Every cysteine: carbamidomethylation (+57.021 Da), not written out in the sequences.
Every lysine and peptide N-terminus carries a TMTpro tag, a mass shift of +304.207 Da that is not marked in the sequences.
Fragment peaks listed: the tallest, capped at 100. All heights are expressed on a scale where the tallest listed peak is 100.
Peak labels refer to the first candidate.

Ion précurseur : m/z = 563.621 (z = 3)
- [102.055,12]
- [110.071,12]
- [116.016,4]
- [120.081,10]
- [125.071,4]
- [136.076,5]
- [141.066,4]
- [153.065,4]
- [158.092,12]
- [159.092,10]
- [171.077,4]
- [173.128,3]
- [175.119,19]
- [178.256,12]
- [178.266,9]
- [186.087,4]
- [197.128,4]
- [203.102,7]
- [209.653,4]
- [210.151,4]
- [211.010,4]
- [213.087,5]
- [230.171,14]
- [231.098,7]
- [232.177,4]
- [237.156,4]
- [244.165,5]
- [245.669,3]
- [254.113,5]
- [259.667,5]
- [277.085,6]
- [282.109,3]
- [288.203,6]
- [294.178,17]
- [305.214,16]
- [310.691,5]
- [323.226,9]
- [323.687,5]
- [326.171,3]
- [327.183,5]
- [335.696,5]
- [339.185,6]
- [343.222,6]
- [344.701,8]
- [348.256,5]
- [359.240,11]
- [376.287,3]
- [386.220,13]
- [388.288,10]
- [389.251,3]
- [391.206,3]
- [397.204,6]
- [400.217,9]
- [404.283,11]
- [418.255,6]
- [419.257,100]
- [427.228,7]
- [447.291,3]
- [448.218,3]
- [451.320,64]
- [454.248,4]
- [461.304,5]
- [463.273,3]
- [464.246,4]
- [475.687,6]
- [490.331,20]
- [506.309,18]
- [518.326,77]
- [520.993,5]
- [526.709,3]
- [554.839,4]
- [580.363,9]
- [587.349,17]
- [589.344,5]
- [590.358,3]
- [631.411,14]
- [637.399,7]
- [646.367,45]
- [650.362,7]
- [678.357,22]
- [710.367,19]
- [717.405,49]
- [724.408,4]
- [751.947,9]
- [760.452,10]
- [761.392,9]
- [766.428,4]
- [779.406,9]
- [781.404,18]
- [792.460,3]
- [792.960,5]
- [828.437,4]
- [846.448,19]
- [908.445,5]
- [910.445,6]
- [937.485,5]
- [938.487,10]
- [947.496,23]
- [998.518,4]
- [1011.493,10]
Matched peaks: y1 +R = 175.119 | y2 +I = 288.203 | y3 +A = 359.240 | y4 +F = 506.309 | y6 +GM[+15.9949] = 710.367 | y7 +A = 781.404 | y7^2+ = 391.206 | y8 +E = 910.445 | y9 +T = 1011.493 | b1 +N = 419.257 | b2 +V = 518.326 | b3 +C = 678.357 | b4 +T = 779.406 | b5 +E = 908.445 | y1-NH3 = 158.092 | y5-CH4SO = 589.344 | y6-CH4SO = 646.367 | y7-CH4SO = 717.405 | y8-CH4SO = 846.448 | y9-CH4SO = 947.496 | b4-H2O = 761.392 | a2 = 490.331 | a3 = 650.362 | imm(E) = 102.055 | imm(F) = 120.081 | tag ion = 305.214
Candidate: NVCTEAGM[+15.9949]FAIR
Chance of being right: 0.99
Theoretical neutral mass: 1687.8347 Da
Explained intensity: 52%
Bond coverage: 10 of 11
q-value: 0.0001
Protein match: 26S proteasome regulatory subunit 10B (Psmc6, P62334)
Residues: 345-356
Organism: Mus musculus
Observed mass: 1687.841 Da
Residues whose order the peaks leave open: G7-M8

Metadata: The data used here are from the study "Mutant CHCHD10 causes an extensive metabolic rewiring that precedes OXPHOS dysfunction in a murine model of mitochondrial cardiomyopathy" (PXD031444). Taxonomy: Mus musculus. Experimental condition: material: heart. The peptides come from proteins digested with trypsin. Precursors were fragmented using HCD; instrument: Orbitrap Fusion Lumos.